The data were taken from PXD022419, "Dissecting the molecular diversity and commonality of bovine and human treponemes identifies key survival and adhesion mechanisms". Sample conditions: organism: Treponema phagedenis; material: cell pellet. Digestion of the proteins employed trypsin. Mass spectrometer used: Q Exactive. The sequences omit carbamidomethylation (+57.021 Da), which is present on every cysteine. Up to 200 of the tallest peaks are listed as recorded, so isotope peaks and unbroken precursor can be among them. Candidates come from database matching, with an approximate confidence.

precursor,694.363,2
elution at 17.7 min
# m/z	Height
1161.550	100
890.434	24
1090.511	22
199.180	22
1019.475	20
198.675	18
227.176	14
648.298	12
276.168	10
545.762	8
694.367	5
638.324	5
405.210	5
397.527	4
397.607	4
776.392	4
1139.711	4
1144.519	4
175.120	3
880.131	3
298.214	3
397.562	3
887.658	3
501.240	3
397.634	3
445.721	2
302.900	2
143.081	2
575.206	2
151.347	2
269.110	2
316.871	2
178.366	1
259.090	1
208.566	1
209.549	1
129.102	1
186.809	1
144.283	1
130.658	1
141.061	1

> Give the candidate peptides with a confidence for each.
IIAAENKNEETR
Confidence: 0.99

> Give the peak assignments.
1161.550 y10, 890.434 y7, 1090.511 y9, 199.180 a2, 1019.475 y8, 227.176 b2, 648.298 y5, 276.168 y2, 545.762 y9(2+), 694.367 precursor(2+), 405.210 y3, 776.392 y6, 1144.519 y10-17, 175.120 y1, 298.214 b3, 501.240 y8-18(2+), 445.721 y7(2+), 143.081 int AA